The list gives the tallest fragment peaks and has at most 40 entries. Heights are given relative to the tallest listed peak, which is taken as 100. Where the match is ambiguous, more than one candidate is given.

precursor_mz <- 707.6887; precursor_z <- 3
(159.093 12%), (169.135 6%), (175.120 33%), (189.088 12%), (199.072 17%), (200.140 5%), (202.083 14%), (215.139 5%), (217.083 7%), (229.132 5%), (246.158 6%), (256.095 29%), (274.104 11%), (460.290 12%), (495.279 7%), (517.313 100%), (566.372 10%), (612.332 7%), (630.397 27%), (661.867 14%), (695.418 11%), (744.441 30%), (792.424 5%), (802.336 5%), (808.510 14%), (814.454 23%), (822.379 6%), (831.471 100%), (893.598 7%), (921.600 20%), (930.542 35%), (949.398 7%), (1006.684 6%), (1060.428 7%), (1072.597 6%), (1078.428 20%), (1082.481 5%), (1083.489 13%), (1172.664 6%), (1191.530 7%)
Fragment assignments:
y(1) +R: 175.120
y(2) +A: 246.158
y(4) +TI: 460.290
y(5) +G: 517.313
y(6) +L: 630.397
y(7) +N: 744.441
y(8) +S: 831.471
y(9) +V: 930.542
y(11) +EL: 1172.664
b(2) +DT: 217.083
b(3) +G: 274.104
b(9): 949.398
b(11) +EL: 1191.530
y(2)-17: 229.132
y(8)-17: 814.454
b(2)-18: 199.072
b(3)-18: 256.095
b(10)-18: 1060.428
a(2): 189.088
int(SN): 202.083
int(TI): 215.139
Interpretation: DTGIGM[Oxidation]TQEELVSNLGTIAR
ID confidence: very strong
PTMs: oxidation on M6
Calculated mass: 2120.0419 Da
Mass error: +1.1 ppm
Bonds covered: 11 of 19
Protein match: Heat shock protein 75 kDa, mitochondrial (TRAP1, Q12931)
Species: Homo sapiens
Specificity: one end was not made by the enzyme
Order not fixed by the main ion series: D1-T2, I4-E9, E10-L11, T17-I18

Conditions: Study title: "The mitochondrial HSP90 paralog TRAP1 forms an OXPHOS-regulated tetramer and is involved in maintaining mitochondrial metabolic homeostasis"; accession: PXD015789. Species of origin: Homo sapiens. The sample: strain: HEK293T; material: mitochondrial lysate pull-down; treatment: bait: TRAP1 E115A/R402A (low ATPase). Digestion was done with trypsin. Fragmentation by HCD; spectra measured on Q Exactive.